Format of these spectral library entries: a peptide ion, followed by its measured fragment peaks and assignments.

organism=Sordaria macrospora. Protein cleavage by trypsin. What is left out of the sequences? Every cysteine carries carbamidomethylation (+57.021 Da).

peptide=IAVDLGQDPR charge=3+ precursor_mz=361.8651
MZ=84.04|INT=14 "Imm-Q-17"
MZ=86.10|INT=57 "Imm-L/I"
MZ=88.04|INT=2 "Imm-D"
MZ=101.07|INT=6 "Imm-Q"
MZ=120.08|INT=4
MZ=129.07|INT=3
MZ=129.10|INT=1
MZ=136.59|INT=1 "y2(2+)"
MZ=143.12|INT=6 "int. AV-28"
MZ=157.13|INT=8 "a2"
MZ=158.09|INT=3 "y1-17"
MZ=171.11|INT=4 "int. AV"
MZ=175.12|INT=19 "y1"
MZ=181.06|INT=1
MZ=185.13|INT=19 "b2"
MZ=186.09|INT=2 "int. GQ"
MZ=201.12|INT=3 "int. DL-28"
MZ=215.10|INT=2 "int. VD"
MZ=227.07|INT=1
MZ=229.12|INT=3 "int. DL"
MZ=239.18|INT=1
MZ=255.14|INT=4 "y2-17"
MZ=272.17|INT=100 "y2"
MZ=284.09|INT=3
MZ=286.14|INT=10 "int. AVD"
MZ=300.15|INT=1
MZ=301.84|INT=2
MZ=328.15|INT=2
MZ=342.20|INT=2
MZ=345.17|INT=4
MZ=399.22|INT=19 "b4"
MZ=485.31|INT=1
MZ=512.31|INT=1 "b5"
MZ=516.26|INT=1
MZ=550.37|INT=1
MZ=555.25|INT=2 "y5-17"
MZ=567.39|INT=1
MZ=572.28|INT=2 "y5"
MZ=827.48|INT=1
MZ=997.46|INT=2
Match confidence: very high